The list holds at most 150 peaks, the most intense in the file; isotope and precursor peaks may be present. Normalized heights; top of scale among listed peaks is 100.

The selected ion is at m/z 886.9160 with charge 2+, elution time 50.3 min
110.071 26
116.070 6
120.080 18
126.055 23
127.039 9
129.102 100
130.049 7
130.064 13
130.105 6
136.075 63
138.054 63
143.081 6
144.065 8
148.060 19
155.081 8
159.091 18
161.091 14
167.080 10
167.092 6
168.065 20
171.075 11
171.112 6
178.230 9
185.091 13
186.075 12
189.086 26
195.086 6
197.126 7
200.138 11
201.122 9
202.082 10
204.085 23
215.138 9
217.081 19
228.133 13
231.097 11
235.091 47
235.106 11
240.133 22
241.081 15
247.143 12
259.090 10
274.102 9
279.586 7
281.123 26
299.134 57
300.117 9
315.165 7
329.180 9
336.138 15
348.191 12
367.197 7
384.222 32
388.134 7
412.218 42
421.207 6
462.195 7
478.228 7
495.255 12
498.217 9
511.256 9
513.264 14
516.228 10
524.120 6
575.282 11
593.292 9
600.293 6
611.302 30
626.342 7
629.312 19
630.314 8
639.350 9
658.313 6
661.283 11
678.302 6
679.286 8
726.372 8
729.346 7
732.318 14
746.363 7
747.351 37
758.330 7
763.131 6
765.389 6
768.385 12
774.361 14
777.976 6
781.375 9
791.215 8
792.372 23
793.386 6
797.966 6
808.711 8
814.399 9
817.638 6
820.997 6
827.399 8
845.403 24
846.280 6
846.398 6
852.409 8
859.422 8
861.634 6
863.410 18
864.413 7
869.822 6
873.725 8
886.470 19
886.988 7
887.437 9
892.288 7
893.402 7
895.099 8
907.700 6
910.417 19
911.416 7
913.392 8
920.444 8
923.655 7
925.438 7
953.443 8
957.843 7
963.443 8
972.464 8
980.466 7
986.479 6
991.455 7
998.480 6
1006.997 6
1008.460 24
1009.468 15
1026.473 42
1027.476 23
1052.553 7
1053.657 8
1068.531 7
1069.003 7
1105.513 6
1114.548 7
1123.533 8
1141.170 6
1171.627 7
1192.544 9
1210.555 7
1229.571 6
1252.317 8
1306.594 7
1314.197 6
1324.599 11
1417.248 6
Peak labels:
136.075 immonium Y
299.134 PSN internal
235.091 y(2)
1026.473 b(8)
412.218 PSNI internal
747.351 y(7)
611.302 b(5)-H2O
281.123 PSN-H2O internal
1008.460 b(8)-H2O
845.403 b(7)-H2O
792.372 b(6)
1027.476 b(8) 13C
148.060 y(1)
910.417 y(8)
629.312 b(5)
217.081 y(2)-H2O
863.410 b(7)
241.081 b(2)-H2O
1009.468 b(8)-H2O 13C
336.138 y(3)
513.264 PSNIT internal
774.361 b(6)-H2O
348.191 IYA internal
231.097 a(2)
1324.599 b(11)
516.228 b(4)
259.090 b(2)
498.217 b(4)-H2O
511.256 IYAY internal
1192.544 b(10)-H2O
329.180 NIT internal
1123.533 b(9)
963.443 y(9)-H2O
630.314 b(5) 13C
911.416 y(8) 13C
388.134 b(3)
1306.594 b(11)-H2O
130.049 y(1)-H2O
864.413 b(7) 13C
315.165 SNI internal
1210.555 b(10)
462.195 YPSN internal
600.293 PSNITS internal
998.480 a(8)
1105.513 b(9)-H2O
Matches:
#1 EEEKIYAYPSNITSE	0.99
Modified residues: none
Error: +1.3 ppm
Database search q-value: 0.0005
Protein: Transmembrane protein 192 (TMEM192, Q8IY95)
Measured neutral mass: 1771.817 Da
Order taken from the database: none

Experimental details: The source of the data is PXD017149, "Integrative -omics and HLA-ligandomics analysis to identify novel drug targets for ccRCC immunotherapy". organism=Homo sapiens. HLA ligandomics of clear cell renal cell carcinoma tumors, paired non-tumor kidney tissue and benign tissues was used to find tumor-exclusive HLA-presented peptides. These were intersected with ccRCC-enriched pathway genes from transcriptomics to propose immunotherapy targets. Sample conditions: material: tumor tissue; clinical group: clear cell renal cell carcinoma; extract: HLA class II peptides (Tü39 and L243 immunoprecipitation). There was no protease digestion in this experiment. Mass spectrometer: LTQ Orbitrap. Fragmentation method: HCD.